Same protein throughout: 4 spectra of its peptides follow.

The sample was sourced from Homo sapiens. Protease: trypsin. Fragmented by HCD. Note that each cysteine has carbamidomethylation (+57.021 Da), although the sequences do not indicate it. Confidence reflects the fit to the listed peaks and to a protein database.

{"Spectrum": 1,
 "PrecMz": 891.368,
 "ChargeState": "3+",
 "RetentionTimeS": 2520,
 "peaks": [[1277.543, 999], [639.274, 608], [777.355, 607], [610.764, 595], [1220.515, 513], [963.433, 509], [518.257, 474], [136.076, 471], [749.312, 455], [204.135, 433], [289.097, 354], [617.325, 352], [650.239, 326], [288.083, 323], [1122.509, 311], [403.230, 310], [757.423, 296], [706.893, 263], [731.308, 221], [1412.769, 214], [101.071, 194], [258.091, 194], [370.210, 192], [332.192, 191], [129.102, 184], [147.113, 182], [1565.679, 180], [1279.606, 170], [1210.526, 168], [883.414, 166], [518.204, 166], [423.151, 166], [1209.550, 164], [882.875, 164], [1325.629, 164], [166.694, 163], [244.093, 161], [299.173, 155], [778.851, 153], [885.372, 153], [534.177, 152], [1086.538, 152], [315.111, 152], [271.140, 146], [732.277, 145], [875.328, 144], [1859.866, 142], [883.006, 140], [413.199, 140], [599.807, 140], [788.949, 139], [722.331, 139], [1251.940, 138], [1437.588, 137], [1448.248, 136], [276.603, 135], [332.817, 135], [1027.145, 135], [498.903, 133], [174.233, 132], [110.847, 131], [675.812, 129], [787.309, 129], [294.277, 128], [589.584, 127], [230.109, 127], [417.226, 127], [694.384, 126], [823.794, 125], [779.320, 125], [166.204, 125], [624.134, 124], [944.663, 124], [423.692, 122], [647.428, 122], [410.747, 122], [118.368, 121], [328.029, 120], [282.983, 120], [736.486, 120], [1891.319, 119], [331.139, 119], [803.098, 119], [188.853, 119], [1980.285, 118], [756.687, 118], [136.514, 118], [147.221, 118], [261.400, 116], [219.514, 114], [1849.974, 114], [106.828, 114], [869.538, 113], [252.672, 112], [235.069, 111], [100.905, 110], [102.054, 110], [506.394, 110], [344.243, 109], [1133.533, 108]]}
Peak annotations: 1277.543: y(11), 639.274: y(11)^2, 777.355: y(7), 610.764: y(10)^2, 1220.515: y(10), 963.433: y(8), 518.257: y(5), 136.076: imm(Y), 749.312: b(7), 204.135: y(2), 289.097: int QC, 617.325: y(6), 650.239: b(6), 288.083: b(3), 403.230: y(4), 731.308: b(7)-18, 101.071: imm(Q), 258.091: int PC, 332.192: y(3), 129.102: y(1)-18, 147.113: y(1), 518.204: int QCQT, 299.173: int QAV, 885.372: parent-18^3, 315.111: int GPC, 732.277: b(7)-17, 102.054: imm(E)
Suggested sequence: N(deam)GDYQAVQCQTEGPCWCVDAQGK
Confidence: high, 98%

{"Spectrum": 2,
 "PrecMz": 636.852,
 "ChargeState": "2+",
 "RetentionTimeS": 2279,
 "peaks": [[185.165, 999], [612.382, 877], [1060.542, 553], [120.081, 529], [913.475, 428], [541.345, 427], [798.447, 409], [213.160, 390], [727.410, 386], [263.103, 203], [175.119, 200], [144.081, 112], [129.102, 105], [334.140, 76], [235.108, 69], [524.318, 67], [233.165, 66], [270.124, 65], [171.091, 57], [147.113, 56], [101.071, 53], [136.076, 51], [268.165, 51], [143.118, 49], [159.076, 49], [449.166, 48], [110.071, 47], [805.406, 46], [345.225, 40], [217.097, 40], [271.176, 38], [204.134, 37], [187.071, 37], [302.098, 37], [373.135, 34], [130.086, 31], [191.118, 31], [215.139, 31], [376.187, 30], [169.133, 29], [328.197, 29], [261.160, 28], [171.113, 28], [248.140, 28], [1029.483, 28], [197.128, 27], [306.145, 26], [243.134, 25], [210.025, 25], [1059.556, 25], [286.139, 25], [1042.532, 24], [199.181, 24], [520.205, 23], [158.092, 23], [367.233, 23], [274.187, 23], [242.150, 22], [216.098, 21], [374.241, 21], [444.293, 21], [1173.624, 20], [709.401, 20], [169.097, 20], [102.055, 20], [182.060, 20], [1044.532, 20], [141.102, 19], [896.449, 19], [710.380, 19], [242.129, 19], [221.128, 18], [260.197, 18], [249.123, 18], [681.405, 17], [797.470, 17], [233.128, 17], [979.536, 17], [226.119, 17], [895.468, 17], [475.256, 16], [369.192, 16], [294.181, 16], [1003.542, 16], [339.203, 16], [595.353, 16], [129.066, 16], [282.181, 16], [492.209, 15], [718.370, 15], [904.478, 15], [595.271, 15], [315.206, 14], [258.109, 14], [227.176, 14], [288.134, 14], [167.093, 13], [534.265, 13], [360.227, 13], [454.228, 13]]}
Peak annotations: 185.165: a(2), 612.382: y(6), 1060.542: y(10), 120.081: imm(F), 913.475: y(9), 541.345: y(5), 798.447: y(8), 213.160: b(2), 727.410: y(7), 263.103: int FD, 175.119: y(1), 334.140: int FDA, 235.108: int FD-28, 524.318: y(5)-17, 233.165: int IF-28, 268.165: int APV, 143.118: int VA-28, 159.076: int DA-28, 449.166: int FDAN(deam), 345.225: y(3), 187.071: int DA, 302.098: int DAN(deam), 373.135: int DAN(deam)A, 376.187: int IFD, 169.133: int PV-28, 328.197: y(3)-17, 261.160: int IF, 171.113: int VA, 197.128: int PV, 1042.532: y(10)-18, 158.092: y(1)-17, 367.233: int PVAV, 274.187: y(2), 444.293: y(4), 1173.624: y(11), 169.097: int AP, 141.102: int AP-28, 896.449: y(9)-17, 710.380: y(7)-17, 895.468: y(9)-18, 475.256: b(4), 339.203: int APVA, 595.353: y(6)-17, 258.109: int AN(deam)A, 360.227: b(3)
Suggested sequence: VIFDAN(deam)APVAVR
Confidence: high, 99%

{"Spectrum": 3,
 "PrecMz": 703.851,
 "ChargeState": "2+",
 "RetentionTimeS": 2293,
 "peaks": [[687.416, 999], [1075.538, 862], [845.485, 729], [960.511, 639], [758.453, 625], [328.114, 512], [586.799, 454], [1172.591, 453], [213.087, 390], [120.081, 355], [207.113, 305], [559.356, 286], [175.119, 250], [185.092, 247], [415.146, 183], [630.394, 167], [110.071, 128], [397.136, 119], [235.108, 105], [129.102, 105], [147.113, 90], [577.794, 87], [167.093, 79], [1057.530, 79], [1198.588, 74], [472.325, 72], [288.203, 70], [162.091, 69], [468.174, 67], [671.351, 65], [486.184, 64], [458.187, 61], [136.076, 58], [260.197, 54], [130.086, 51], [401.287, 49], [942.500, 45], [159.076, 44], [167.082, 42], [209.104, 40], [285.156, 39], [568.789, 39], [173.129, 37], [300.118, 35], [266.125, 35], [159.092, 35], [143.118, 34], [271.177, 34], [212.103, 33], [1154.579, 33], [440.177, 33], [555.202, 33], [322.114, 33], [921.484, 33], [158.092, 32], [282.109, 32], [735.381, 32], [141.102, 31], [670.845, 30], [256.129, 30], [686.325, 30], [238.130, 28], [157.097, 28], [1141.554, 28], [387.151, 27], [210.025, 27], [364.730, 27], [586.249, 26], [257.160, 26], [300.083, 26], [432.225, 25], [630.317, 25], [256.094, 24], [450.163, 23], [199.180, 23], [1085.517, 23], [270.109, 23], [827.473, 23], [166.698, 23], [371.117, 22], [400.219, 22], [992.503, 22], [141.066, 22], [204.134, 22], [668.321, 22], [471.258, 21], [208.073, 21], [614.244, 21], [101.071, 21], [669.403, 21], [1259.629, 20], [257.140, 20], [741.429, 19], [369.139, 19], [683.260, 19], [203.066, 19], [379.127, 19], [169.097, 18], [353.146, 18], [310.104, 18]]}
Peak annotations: 687.416: y(7), 1075.538: y(11), 845.485: y(9), 960.511: y(10), 758.453: y(8), 328.114: int PDD, 586.799: y(12)^2, 1172.591: y(12), 213.087: int PD, 120.081: imm(F), 207.113: a(2), 559.356: y(5), 175.119: y(1), 185.092: int SP, 415.146: int SPDD, 630.394: y(6), 235.108: b(2), 577.794: y(12)-18^2, 1057.530: y(11)-18, 472.325: y(4), 288.203: y(2), 486.184: int PDDSA, 401.287: y(3), 942.500: y(10)-18, 159.076: int SA, 167.082: int SP-18, 300.118: int SPD, 271.177: y(2)-17, 1154.579: y(12)-18, 158.092: y(1)-17, 282.109: int SPD-18, 157.097: int SP-28, 630.317: y(13)^2, 827.473: y(9)-18, 141.066: int SA-18, 669.403: y(7)-18, 1259.629: y(13), 741.429: y(8)-17, 203.066: int DS
Suggested sequence: FSPDDSAGASALLR
Confidence: high, 99%

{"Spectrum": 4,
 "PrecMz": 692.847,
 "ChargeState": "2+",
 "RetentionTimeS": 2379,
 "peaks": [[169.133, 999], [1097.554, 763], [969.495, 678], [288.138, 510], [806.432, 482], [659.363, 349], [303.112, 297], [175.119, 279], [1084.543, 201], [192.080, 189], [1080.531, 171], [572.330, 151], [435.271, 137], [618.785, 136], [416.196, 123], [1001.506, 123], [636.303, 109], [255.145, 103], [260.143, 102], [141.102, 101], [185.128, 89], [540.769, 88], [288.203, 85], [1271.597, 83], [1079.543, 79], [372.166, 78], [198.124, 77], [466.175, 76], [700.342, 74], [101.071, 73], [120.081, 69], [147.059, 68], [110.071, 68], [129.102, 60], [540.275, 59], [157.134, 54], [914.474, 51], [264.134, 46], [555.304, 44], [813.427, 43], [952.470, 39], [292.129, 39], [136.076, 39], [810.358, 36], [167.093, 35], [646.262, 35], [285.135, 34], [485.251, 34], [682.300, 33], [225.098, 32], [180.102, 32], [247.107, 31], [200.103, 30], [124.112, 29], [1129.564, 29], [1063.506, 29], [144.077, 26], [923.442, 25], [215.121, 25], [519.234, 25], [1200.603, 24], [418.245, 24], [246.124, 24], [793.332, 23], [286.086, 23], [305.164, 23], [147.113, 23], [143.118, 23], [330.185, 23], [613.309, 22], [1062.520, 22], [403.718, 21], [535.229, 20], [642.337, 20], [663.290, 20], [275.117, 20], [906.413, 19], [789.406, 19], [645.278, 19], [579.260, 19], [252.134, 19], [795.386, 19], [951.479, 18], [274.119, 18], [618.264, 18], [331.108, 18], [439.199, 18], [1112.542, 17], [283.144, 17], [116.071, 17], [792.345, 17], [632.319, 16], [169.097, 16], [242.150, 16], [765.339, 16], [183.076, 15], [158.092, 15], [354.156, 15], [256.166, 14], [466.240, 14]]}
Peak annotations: 1097.554: y(8), 969.495: y(7), 288.138: b(2), 806.432: y(6), 659.363: y(5), 175.119: y(1), 1080.531: y(8)-17, 572.330: y(4), 435.271: y(3), 416.196: b(3), 260.143: a(2), 540.769: y(8)-17^2, 288.203: y(2), 1079.543: y(8)-18, 372.166: int FSH, 101.071: imm(Q), 120.081: imm(F), 110.071: imm(H), 129.102: a(1), 540.275: y(8)-18^2, 264.134: int QY-28, 555.304: y(4)-17, 952.470: y(7)-17, 292.129: int QY, 136.076: imm(Y), 285.135: int HF, 485.251: y(7)^2, 225.098: int SH, 519.234: int FSHF, 418.245: y(3)-17, 330.185: y(5)^2, 403.718: y(6)^2, 535.229: int YFSH, 642.337: y(5)-17, 789.406: y(6)-17, 579.260: b(4), 951.479: y(7)-18, 439.199: int QYF, 158.092: y(1)-17, 354.156: int FSH-18
Suggested sequence: (carb)-IMQYFSHFIR
Confidence: high, 99%

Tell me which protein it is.
Thyroglobulin (TG, P01266).